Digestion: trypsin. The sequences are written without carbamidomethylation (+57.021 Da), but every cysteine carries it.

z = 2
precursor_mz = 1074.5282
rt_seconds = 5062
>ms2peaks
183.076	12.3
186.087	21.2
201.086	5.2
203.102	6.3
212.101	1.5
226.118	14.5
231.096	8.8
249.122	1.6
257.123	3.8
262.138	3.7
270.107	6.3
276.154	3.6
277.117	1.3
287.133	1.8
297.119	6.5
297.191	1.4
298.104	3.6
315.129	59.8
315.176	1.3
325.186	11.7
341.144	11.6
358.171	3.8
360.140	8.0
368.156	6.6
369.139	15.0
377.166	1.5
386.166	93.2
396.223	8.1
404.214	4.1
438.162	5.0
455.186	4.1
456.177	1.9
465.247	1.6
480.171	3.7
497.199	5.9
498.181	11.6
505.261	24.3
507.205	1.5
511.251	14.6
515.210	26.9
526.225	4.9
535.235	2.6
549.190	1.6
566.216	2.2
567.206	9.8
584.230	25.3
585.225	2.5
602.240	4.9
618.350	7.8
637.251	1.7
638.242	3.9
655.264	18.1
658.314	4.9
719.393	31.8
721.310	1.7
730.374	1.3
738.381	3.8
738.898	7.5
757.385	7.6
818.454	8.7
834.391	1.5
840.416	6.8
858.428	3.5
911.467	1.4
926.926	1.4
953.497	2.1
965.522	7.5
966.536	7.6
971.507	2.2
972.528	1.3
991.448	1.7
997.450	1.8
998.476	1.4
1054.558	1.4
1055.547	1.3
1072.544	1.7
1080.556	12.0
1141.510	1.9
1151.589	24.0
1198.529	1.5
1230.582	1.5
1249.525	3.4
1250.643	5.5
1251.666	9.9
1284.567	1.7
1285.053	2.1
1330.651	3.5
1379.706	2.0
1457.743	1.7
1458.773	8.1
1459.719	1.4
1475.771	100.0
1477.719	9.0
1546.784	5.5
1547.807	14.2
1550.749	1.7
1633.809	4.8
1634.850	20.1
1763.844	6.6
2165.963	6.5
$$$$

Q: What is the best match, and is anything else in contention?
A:
  (ac)-SANAESAPQVADFVTLTQEK: very strong

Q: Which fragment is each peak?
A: 1475.771 [y13]; 386.166 [b4]; 315.129 [b3]; 719.393 [y6]; 515.210 [b5]; 584.230 [b6-H2O]; 505.261 [y4]; 1151.589 [y10]; 186.087 [internal-AN]; 655.264 [b7-H2O]; 369.139 [b4-NH3]; 511.251 [internal-PQVAD]; 226.118 [internal-PQ]; 183.076 [b2-H2O]; 1080.556 [y9]; 325.186 [internal-PQV]; 498.181 [b5-NH3]; 818.454 [y7]; 396.223 [internal-APQV]; 618.350 [y5]; 965.522 [y8]; 368.156 [b4-H2O]; 297.119 [b3-H2O]; 497.199 [b5-H2O]; 1250.643 [y11]; 1546.784 [y14]; 201.086 [b2]; 602.240 [b6]; 658.314 [internal-PQVADF]; 404.214 [y3]; 257.123 [internal-ANA]; 358.171 [a4]; 738.381 [y13++]; 276.154 [y2]; 298.104 [b3-NH3]; 997.450 [b10]; 287.133 [a3]; 1457.743 [y13-H2O]
Probable second peptide in the scan: TEEFFATDDGEGAWDYRPEGILWSADDK (3+), giving 231.096 [b2]; 262.138 [y2]; 360.140 [b3]; 377.166 [y3]; 507.205 [b4]; 535.235 [y5]; 721.310 [y6]; 834.391 [y7]